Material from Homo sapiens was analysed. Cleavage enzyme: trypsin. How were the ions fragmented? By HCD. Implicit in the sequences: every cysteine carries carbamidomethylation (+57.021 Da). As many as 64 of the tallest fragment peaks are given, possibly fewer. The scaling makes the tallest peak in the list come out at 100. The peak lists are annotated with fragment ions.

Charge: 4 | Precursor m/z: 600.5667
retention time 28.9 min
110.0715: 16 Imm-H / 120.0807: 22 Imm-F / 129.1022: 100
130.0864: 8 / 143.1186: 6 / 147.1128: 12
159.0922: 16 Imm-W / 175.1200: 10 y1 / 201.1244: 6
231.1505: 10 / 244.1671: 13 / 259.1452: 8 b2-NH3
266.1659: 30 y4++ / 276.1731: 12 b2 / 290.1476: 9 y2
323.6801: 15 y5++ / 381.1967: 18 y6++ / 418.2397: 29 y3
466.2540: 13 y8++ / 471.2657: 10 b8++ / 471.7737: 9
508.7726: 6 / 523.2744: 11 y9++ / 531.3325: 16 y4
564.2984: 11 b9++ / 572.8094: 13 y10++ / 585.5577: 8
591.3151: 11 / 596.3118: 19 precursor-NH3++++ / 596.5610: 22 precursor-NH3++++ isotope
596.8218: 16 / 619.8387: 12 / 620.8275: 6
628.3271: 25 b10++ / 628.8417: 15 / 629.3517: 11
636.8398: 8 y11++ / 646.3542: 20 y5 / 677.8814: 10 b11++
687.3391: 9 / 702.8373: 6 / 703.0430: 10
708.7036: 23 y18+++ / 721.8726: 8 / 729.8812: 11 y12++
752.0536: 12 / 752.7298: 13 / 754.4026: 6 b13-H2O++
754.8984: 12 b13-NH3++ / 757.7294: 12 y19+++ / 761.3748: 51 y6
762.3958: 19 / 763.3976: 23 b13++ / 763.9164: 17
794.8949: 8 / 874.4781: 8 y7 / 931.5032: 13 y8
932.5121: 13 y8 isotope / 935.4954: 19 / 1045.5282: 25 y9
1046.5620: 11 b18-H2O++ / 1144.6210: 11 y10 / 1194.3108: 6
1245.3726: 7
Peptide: KFTGIKHEWQVNGLDDIKDR
Certainty: confident, 99%
Could also be: none close
PTMs: none; Monoisotopic mass: 2398.2393 Da; Mass error: -0.7 ppm; Protein match: Cofilin-2 (CFL2, Q9Y281); Residues: 127-146; Precursor neutral mass: 2398.238 Da; Residues whose order the peaks leave open: T3-E8